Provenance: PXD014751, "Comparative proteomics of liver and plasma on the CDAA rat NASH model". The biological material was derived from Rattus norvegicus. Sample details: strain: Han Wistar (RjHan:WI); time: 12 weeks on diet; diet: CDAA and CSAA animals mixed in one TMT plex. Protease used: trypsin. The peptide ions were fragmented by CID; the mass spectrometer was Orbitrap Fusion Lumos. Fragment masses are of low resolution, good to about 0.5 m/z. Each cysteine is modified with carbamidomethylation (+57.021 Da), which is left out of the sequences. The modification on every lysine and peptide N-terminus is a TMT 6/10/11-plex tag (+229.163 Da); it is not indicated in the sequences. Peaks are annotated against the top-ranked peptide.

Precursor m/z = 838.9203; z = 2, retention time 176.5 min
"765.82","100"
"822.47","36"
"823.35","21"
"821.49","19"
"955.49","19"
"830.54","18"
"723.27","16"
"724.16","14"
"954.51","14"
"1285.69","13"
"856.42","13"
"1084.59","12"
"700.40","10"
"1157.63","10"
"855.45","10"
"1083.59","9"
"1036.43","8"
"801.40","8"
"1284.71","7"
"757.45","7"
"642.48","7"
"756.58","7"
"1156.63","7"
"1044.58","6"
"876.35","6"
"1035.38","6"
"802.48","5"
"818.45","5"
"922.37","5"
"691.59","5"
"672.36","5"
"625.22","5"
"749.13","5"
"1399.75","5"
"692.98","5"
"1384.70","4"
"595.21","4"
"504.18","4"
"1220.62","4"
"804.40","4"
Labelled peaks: y4-NH3+ at 504.18, b4+ at 672.36, b5+ at 801.40, b5+ iso1 at 802.48, y7+ at 876.35, b8+ at 1156.63, b9+ at 1284.71
Plausible peptides: {"EVTLENQLQNME": "75%"}
Neutral mass: 1675.826 Da